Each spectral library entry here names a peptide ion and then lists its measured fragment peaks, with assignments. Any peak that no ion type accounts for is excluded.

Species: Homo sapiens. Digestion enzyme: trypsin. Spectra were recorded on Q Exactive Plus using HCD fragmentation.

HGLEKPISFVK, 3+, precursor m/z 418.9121
(110.07 m/z, 60) = imm(H)
(120.08 m/z, 30) = imm(F)
(129.10 m/z, 100) = y1-H2O
(130.09 m/z, 41) = y1-NH3
(147.11 m/z, 53) = y1
(195.09 m/z, 35) = b2
(246.18 m/z, 11) = y2
(290.16 m/z, 20) = b3-H2O
(298.18 m/z, 7) = int(PIS)
(308.17 m/z, 22) = b3
(331.68 m/z, 6) = b6(2+)
(345.71 m/z, 17) = y6(2+)
(437.21 m/z, 24) = b4
(445.24 m/z, 8) = int(PISF)
(480.28 m/z, 24) = y4
(548.29 m/z, 6) = b5-NH3
(565.31 m/z, 10) = b5
(593.36 m/z, 12) = y5
(690.42 m/z, 20) = y6
Confidence: 99%

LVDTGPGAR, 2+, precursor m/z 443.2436
(112.09 m/z, 2) = imm(R-NH3)
(155.08 m/z, 2) = int(GP)
(158.09 m/z, 4) = y1-NH3
(175.12 m/z, 24) = y1
(185.16 m/z, 94) = a2
(187.11 m/z, 2) = int(VD-CO)
(199.07 m/z, 1) = int(DT-H2O)
(213.16 m/z, 18) = b2
(215.10 m/z, 2) = int(VD)
(217.08 m/z, 2) = int(DT)
(226.12 m/z, 2) = int(PGA)
(246.16 m/z, 3) = y2
(328.19 m/z, 4) = b3
(383.20 m/z, 4) = y4-NH3
(400.23 m/z, 11) = y4
(440.22 m/z, 2) = y5-NH3
(457.25 m/z, 24) = y5
(558.30 m/z, 42) = y6
(655.32 m/z, 8) = y7-H2O
(673.33 m/z, 100) = y7
(754.39 m/z, 1) = y8-H2O
(772.39 m/z, 13) = y8
Confidence: 99%

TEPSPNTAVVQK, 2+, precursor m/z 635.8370
(102.06 m/z, 4) = imm(E)
(129.10 m/z, 29) = y1-H2O
(130.09 m/z, 5) = y1-NH3
(147.11 m/z, 26) = y1
(157.10 m/z, 46) = int(PS-CO)
(171.11 m/z, 4) = int(AV)
(185.09 m/z, 62) = int(PS)
(203.10 m/z, 64) = a2
(212.10 m/z, 6) = int(PN)
(228.13 m/z, 4) = int(VQ)
(231.10 m/z, 45) = b2
(258.15 m/z, 3) = y2-NH3
(275.17 m/z, 10) = y2
(313.15 m/z, 5) = int(PNT)
(374.24 m/z, 16) = y3
(384.19 m/z, 5) = int(PNTA)
(428.75 m/z, 100) = y8(2+)
(472.26 m/z, 52) = y9(2+)
(473.31 m/z, 6) = y4
(483.25 m/z, 12) = int(PNTAV)
(520.79 m/z, 48) = y10(2+)
(544.34 m/z, 11) = y5
(568.27 m/z, 4) = int(PSPNTA)
(582.32 m/z, 5) = int(PNTAVV)
(645.39 m/z, 15) = y6
(759.44 m/z, 13) = y7
(856.49 m/z, 78) = y8
(943.51 m/z, 46) = y9
(1040.57 m/z, 46) = y10
Confidence: 99%

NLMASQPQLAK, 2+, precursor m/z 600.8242
(101.07 m/z, 5) = imm(Q)
(104.05 m/z, 17) = imm(M)
(129.10 m/z, 33) = y1-H2O
(130.09 m/z, 7) = y1-NH3
(147.11 m/z, 10) = y1
(200.14 m/z, 100) = a2
(201.12 m/z, 5) = y2-NH3
(218.15 m/z, 6) = y2
(226.12 m/z, 13) = int(QP)
(228.13 m/z, 35) = b2
(331.23 m/z, 8) = y3
(339.20 m/z, 13) = int(PQL)
(342.15 m/z, 3) = b3-NH3
(359.18 m/z, 18) = b3
(410.24 m/z, 7) = int(PQLA)
(556.35 m/z, 42) = y5
(667.38 m/z, 6) = y6-NH3
(771.43 m/z, 19) = y7
(842.47 m/z, 34) = y8
(973.51 m/z, 35) = y9
Confidence: 99%

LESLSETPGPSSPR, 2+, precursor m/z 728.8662
(175.12 m/z, 35) = y1
(215.14 m/z, 27) = a2
(243.13 m/z, 27) = b2
(272.17 m/z, 7) = y2
(312.15 m/z, 21) = b3-H2O
(330.16 m/z, 24) = b3
(339.16 m/z, 5) = int(PGPS)
(425.24 m/z, 7) = b4-H2O
(600.31 m/z, 9) = y6
(697.36 m/z, 100) = y7
(719.85 m/z, 8) = precursor-H2O(2+)
(798.41 m/z, 29) = y8
(909.45 m/z, 7) = y9-H2O
(927.44 m/z, 22) = y9
(996.46 m/z, 6) = y10-H2O
(1014.48 m/z, 38) = y10
(1214.58 m/z, 22) = y12
Confidence: 99%